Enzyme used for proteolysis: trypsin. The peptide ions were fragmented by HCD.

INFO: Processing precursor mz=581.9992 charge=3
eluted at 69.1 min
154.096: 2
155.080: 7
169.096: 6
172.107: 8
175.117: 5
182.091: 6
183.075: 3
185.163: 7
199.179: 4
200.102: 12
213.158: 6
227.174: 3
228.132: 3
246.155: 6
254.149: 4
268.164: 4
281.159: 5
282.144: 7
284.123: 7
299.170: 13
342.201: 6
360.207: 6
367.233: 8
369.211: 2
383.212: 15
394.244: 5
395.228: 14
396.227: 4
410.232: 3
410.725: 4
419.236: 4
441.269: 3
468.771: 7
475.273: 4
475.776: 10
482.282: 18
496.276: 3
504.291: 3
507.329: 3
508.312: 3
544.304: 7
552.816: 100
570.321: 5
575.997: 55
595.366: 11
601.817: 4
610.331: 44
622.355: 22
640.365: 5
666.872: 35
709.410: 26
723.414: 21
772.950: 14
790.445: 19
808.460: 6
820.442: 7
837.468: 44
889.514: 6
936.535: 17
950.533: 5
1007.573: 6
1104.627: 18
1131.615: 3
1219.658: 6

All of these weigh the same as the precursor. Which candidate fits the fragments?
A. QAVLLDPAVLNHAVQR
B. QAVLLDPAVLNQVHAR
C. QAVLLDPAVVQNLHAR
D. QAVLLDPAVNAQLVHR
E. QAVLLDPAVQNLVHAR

Result: E, QAVLLDPAVQNLVHAR.

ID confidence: almost certain, 99%
Labelled peaks:
169.096 → int PA
172.107 → a2
175.117 → y1
182.091 → b2-H2O
183.075 → b2-NH3
185.163 → int VL-CO
199.179 → int LL-CO
200.102 → b2
213.158 → int VL
227.174 → int LL
228.132 → int VQ
246.155 → y2
268.164 → int PAV
281.159 → b3-H2O
282.144 → b3-NH3
284.123 → int DPA
299.170 → b3
342.201 → int LLD
383.212 → y3
394.244 → b4-H2O
395.228 → b4-NH3
396.227 → int PAVQ
410.725 → y7-NH3++
419.236 → y7++
441.269 → int VLLD
468.771 → y8++
482.282 → y4
504.291 → y9++
507.329 → b5-H2O
508.312 → b5-NH3
544.304 → y10-NH3++
552.816 → y10++
575.997 → prec-H2O+++
595.366 → y5
601.817 → y11-NH3++
610.331 → y11++
622.355 → b6-H2O
640.365 → b6
666.872 → y12++
709.410 → y6
723.414 → y13++
772.950 → y14++
790.445 → b8-H2O
808.460 → b8
820.442 → y7-NH3
837.468 → y7
889.514 → b9-H2O
936.535 → y8
1007.573 → y9
1104.627 → y10
1131.615 → b11-H2O
1219.658 → y11